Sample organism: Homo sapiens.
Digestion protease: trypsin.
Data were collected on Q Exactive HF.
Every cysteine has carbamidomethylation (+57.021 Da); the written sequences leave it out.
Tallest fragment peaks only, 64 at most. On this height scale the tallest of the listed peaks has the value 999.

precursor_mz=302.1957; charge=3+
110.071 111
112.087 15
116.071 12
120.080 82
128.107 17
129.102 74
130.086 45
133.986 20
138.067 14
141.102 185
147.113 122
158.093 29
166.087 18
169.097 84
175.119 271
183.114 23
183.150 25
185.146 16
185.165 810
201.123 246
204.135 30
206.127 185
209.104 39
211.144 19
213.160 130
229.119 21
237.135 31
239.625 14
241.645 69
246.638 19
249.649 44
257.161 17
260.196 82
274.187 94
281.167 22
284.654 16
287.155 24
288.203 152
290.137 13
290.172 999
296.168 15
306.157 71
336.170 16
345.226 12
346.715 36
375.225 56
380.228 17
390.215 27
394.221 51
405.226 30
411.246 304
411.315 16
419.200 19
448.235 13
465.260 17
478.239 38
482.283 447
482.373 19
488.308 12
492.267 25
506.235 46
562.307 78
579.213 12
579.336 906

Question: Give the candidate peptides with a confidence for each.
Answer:
#1 LVIPAHVR, probability 0.99

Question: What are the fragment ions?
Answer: imm(H) = 110.071; imm(R-NH3) = 112.087; int. PA-CO = 141.102; y1-NH3 = 158.093; int. PA = 169.097; y1 = 175.119; int. IP-CO = 183.150; a2 = 185.165; y3++ = 206.127; int. AH = 209.104; int. IP = 211.144; b2 = 213.160; int. HV = 237.135; y4++ = 241.645; y2-NH3 = 257.161; y2 = 274.187; y5++ = 290.172; int. PAH = 306.157; y6++ = 346.715; y3-NH3 = 394.221; int. PAHV = 405.226; y3 = 411.246; y4-NH3 = 465.260; y4 = 482.283; y5-NH3 = 562.307; y5 = 579.336

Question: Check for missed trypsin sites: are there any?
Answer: No site was missed.

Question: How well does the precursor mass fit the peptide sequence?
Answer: The calculated m/z equals 302.1958; accordingly, the error equals -0.2 ppm.